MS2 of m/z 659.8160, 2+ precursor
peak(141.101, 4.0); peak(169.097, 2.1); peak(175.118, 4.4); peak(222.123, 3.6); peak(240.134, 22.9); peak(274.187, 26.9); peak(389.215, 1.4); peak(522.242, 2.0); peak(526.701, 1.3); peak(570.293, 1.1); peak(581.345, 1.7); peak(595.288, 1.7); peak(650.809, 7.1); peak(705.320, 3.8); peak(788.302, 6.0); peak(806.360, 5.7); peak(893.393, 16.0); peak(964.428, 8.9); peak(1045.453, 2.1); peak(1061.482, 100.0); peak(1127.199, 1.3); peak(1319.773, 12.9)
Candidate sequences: {"EKPASTNSDDVR": 0.99}
Mods: none
Bonds covered: 9 of 11
Protein's organism: Homo sapiens
Precursor neutral mass: 1317.617 Da
Peak labels: 141.101 [int. PA-CO], 169.097 [int. PA], 175.118 [y1], 240.134 [b2-H2O], 274.187 [y2], 389.215 [y3], 522.242 [y10-H2O++], 595.288 [y11++], 650.809 [precursor-H2O++], 705.320 [y6], 806.360 [y7], 893.393 [y8], 964.428 [y9], 1045.453 [b10], 1061.482 [y10]

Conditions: The sample under study is from Homo sapiens. Conditions of this sample: strain: HCT116; material: cells; treatment: doxorubicin and biotin; dose: doxorubicin 1 µM; biotin 50 µM; time: 24 h; medium: McCoy's 5A with dialyzed FBS; extract: streptavidin enrichment of biotinylated proteins. Enzyme used for proteolysis: trypsin. Spectrometer: Q Exactive. Charge deconvolution was applied to those fragments whose charge was readable.